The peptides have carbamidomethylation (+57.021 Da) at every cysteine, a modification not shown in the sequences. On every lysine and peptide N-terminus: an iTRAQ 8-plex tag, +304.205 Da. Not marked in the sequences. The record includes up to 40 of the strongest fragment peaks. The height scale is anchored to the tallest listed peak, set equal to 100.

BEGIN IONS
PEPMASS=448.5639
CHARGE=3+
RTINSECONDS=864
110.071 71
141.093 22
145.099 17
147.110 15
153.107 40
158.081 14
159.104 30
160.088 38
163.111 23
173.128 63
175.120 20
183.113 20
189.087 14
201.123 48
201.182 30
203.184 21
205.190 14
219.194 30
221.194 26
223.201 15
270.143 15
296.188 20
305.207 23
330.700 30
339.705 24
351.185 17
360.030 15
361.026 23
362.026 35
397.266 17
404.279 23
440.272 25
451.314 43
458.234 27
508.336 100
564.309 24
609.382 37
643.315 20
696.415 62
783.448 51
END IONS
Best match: VCHANPGER (99%)
PTMs: only the fixed ones
Chemical formula: C48[13C]7H90N19[15N]O17S
Cleavages seen: 5 of 8
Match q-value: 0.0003
Taxon: Penaeus vannamei
Observed mass: 1342.670 Da
Residues the ladder does not order: A4-N5, P6-E8
Assigned peaks: {"y1 +R": 175.12, "y4 +PGE": 458.23, "y6 +AN": 643.32, "b1 +V": 404.28, "b2 +C": 564.31, "b3++ +H": 351.19, "immonium H": 110.07}

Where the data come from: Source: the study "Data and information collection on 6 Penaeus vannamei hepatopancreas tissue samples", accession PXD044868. The sample under study is from Penaeus vannamei. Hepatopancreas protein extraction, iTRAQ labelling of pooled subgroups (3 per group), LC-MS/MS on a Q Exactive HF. Proteins were proteolysed with trypsin. What were the spectra measured on? Q Exactive HF.